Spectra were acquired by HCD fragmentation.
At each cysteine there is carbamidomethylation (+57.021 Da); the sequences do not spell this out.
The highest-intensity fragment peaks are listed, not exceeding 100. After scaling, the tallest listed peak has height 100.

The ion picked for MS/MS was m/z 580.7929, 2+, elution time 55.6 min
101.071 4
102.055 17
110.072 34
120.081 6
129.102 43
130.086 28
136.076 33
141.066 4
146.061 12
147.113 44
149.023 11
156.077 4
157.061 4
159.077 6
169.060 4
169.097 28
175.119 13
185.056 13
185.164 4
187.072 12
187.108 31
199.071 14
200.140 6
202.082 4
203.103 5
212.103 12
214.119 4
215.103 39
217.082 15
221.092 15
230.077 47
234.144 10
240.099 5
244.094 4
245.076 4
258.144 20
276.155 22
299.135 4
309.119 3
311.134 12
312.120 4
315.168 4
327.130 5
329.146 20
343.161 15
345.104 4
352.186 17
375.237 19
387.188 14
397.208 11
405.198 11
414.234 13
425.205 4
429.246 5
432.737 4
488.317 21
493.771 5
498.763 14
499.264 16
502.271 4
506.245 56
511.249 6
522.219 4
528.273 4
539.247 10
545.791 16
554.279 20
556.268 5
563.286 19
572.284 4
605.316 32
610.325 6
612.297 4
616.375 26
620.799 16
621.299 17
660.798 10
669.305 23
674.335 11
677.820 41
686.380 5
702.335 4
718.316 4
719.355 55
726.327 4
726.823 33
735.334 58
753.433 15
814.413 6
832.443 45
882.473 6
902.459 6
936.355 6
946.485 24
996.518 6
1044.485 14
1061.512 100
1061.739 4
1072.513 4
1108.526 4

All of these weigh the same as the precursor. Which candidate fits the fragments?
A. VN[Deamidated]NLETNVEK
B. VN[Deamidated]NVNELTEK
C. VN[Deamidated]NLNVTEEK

It is C, VN[Deamidated]NLNVTEEK. In terms of matched b and y ions, the counts are 8 for A, 7 for B and 12 for C.

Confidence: near certain
Matched peaks: 102.055 = Imm-E, 129.102 = y(1)-H2O, 130.086 = y(1)-NH3, 147.113 = y(1), 187.108 = a(2), 215.103 = b(2), 258.144 = y(2)-H2O, 276.155 = y(2), 311.134 = b(3)-H2O, 312.120 = b(3)-NH3, 315.168 = NVT internal, 329.146 = b(3), 343.161 = N[Deamidated]NL internal, 387.188 = y(3)-H2O, 405.198 = y(3), 425.205 = b(4)-NH3, 506.245 = y(4), 539.247 = b(5)-NH3, 556.268 = b(5), 572.284 = prec-NH3 2+, 605.316 = y(5), 702.335 = y(6)-NH3, 719.355 = y(6), 832.443 = y(7), 946.485 = y(8), 1044.485 = y(9)-NH3, 1061.512 = y(9)